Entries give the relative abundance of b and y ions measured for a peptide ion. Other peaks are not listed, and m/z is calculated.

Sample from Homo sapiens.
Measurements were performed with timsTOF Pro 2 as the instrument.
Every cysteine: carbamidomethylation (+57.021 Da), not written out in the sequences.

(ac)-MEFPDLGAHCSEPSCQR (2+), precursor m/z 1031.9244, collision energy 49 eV
mz 303.101 rel 440 id b2
mz 547.222 rel 1000 id b4
mz 647.293 rel 768 id y5
mz 776.336 rel 152 id y6
mz 863.368 rel 72 id y7
mz 1023.398 rel 336 id y8
mz 1040.451 rel 456 id b9
mz 1160.457 rel 720 id y9
mz 1231.494 rel 696 id y10

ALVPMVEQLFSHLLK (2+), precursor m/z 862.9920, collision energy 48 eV
mz 284.197 rel 1000 id b3
mz 512.290 rel 609 id b5
mz 597.372 rel 575 id y5
mz 744.440 rel 288 id y6
mz 857.524 rel 541 id y7
mz 985.583 rel 507 id y8
mz 1114.625 rel 486 id y9
mz 1213.694 rel 651 id y10
mz 1344.734 rel 637 id y11
mz 1441.787 rel 62 id y12

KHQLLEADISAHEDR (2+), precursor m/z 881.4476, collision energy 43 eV
mz 394.220 rel 1000 id b3
mz 419.188 rel 633 id y3
mz 507.304 rel 604 id b4
mz 556.247 rel 734 id y4
mz 620.388 rel 662 id b5
mz 627.284 rel 834 id y5
mz 749.430 rel 705 id b6
mz 820.468 rel 381 id b7
mz 827.401 rel 410 id y7
mz 935.495 rel 295 id b8
mz 1142.507 rel 871 id y10
mz 1255.591 rel 446 id y11
mz 1496.734 rel 662 id y13

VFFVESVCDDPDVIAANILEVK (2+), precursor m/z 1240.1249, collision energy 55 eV
mz 375.224 rel 380 id y3
mz 394.213 rel 601 id b3
mz 488.308 rel 481 id y4
mz 601.392 rel 690 id y5
mz 622.324 rel 449 id b5
mz 709.356 rel 215 id b6
mz 715.435 rel 1000 id y6
mz 786.472 rel 494 id y7
mz 808.424 rel 449 id b7
mz 857.509 rel 525 id y8
mz 968.455 rel 874 id b8
mz 970.593 rel 665 id y9
mz 1069.662 rel 228 id y10
mz 1198.509 rel 354 id b10
mz 1396.768 rel 329 id y13
mz 1509.657 rel 424 id b13
mz 1622.741 rel 127 id b14
mz 1671.826 rel 443 id y15

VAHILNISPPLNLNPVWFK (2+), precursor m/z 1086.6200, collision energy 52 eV
mz 294.181 rel 451 id y2
mz 308.172 rel 352 id b3
mz 421.256 rel 605 id b4
mz 480.261 rel 300 id y3
mz 534.340 rel 435 id b5
mz 648.383 rel 419 id b6
mz 676.382 rel 372 id y5
mz 761.467 rel 1000 id b7
mz 790.425 rel 285 id y6
mz 848.499 rel 407 id b8
mz 903.509 rel 95 id y7
mz 945.552 rel 423 id b9
mz 1324.741 rel 261 id y11
mz 1411.773 rel 47 id y12
mz 1524.857 rel 217 id y13

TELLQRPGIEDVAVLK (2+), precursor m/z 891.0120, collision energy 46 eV
mz 344.182 rel 260 id b3
mz 359.265 rel 565 id y3
mz 430.302 rel 455 id y4
mz 529.371 rel 812 id y5
mz 644.398 rel 461 id y6
mz 741.425 rel 727 id b6
mz 1008.584 rel 221 id b9
mz 1196.700 rel 286 id y11
mz 1252.653 rel 636 id b11
mz 1351.722 rel 526 id b12
mz 1422.759 rel 344 id b13
mz 1521.827 rel 1000 id b14

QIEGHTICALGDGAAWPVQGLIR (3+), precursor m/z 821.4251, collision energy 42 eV
mz 391.748 rel 311 id y7^2
mz 458.309 rel 149 id y4
mz 484.787 rel 288 id y8^2
mz 505.740 rel 234 id b9^2
mz 562.282 rel 389 id b10^2
mz 586.367 rel 248 id y5
mz 590.793 rel 663 id b11^2
mz 648.306 rel 186 id b12^2
mz 666.321 rel 193 id b6
mz 676.817 rel 460 id b13^2
mz 685.436 rel 231 id y6
mz 779.405 rel 170 id b7
mz 782.488 rel 1000 id y7
mz 939.435 rel 304 id b8
mz 968.568 rel 512 id y8
mz 1010.472 rel 193 id b9
mz 1039.605 rel 196 id y9
mz 1110.642 rel 130 id y10
mz 1123.556 rel 175 id b10
mz 1167.663 rel 184 id y11
mz 1282.690 rel 68 id y12
mz 1352.626 rel 26 id b13
mz 1423.663 rel 200 id b14
mz 1494.701 rel 76 id b15
mz 1680.780 rel 120 id b16

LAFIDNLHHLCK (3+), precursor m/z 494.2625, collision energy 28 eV
mz 307.143 rel 513 id y2
mz 347.676 rel 592 id y5^2
mz 420.228 rel 492 id y3
mz 461.240 rel 785 id y7^2
mz 518.753 rel 854 id y8^2
mz 557.286 rel 366 id y4
mz 575.295 rel 1000 id y9^2
mz 648.830 rel 854 id y10^2
mz 674.351 rel 466 id b6
mz 684.348 rel 660 id y11^2
mz 694.345 rel 361 id y5
mz 921.472 rel 257 id y7
mz 1036.499 rel 665 id y8
mz 1149.583 rel 560 id y9

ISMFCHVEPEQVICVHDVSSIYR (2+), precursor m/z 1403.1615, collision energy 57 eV
mz 724.399 rel 957 id y6
mz 776.322 rel 473 id b6
mz 875.390 rel 850 id b7
mz 976.485 rel 323 id y8
mz 1004.433 rel 817 id b8
mz 1457.655 rel 1000 id b12

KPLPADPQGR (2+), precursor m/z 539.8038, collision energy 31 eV
mz 339.239 rel 615 id b3
mz 457.252 rel 897 id y4
mz 572.279 rel 532 id y5
mz 622.356 rel 513 id b6
mz 643.316 rel 481 id y6
mz 740.369 rel 1000 id y7
mz 853.453 rel 308 id y8
mz 950.505 rel 647 id y9

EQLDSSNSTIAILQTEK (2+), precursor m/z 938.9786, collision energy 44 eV
mz 258.108 rel 357 id b2
mz 276.155 rel 339 id y2
mz 371.193 rel 414 id b3
mz 377.203 rel 409 id y3
mz 486.219 rel 160 id b4
mz 505.262 rel 671 id y4
mz 573.251 rel 257 id b5
mz 618.346 rel 1000 id y5
mz 660.284 rel 414 id b6
mz 731.430 rel 140 id y6
mz 774.326 rel 140 id b7
mz 802.467 rel 878 id y7
mz 861.358 rel 95 id b8
mz 915.551 rel 411 id y8
mz 962.406 rel 185 id b9
mz 1016.599 rel 479 id y9
mz 1103.631 rel 197 id y10
mz 1146.527 rel 411 id b11
mz 1217.674 rel 342 id y11
mz 1259.611 rel 160 id b12
mz 1304.706 rel 292 id y12
mz 1391.738 rel 102 id y13
mz 1506.765 rel 204 id y14
mz 1619.849 rel 197 id y15

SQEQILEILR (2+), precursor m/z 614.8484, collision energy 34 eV
mz 216.098 rel 247 id b2
mz 288.203 rel 231 id y2
mz 345.140 rel 204 id b3
mz 401.287 rel 331 id y3
mz 473.199 rel 452 id b4
mz 530.330 rel 233 id y4
mz 586.283 rel 182 id b5
mz 643.414 rel 1000 id y5
mz 699.367 rel 127 id b6
mz 756.498 rel 827 id y6
mz 828.410 rel 78 id b7
mz 884.556 rel 553 id y7
mz 1013.599 rel 786 id y8

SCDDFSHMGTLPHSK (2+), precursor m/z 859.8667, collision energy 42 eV
mz 363.097 rel 452 id b3
mz 468.257 rel 1000 id y4
mz 739.410 rel 705 id y7
mz 870.450 rel 626 id y8
mz 980.324 rel 522 id b8
mz 1007.509 rel 713 id y9
mz 1251.477 rel 600 id b11

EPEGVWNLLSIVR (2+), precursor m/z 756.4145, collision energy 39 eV
mz 387.271 rel 445 id y3
mz 474.303 rel 314 id y4
mz 512.235 rel 384 id b5
mz 587.388 rel 856 id y5
mz 700.472 rel 515 id y6
mz 814.515 rel 1000 id y7
mz 925.441 rel 192 id b8
mz 1000.594 rel 869 id y8
mz 1038.526 rel 131 id b9
mz 1099.662 rel 245 id y9
mz 1156.684 rel 542 id y10
mz 1285.726 rel 266 id y11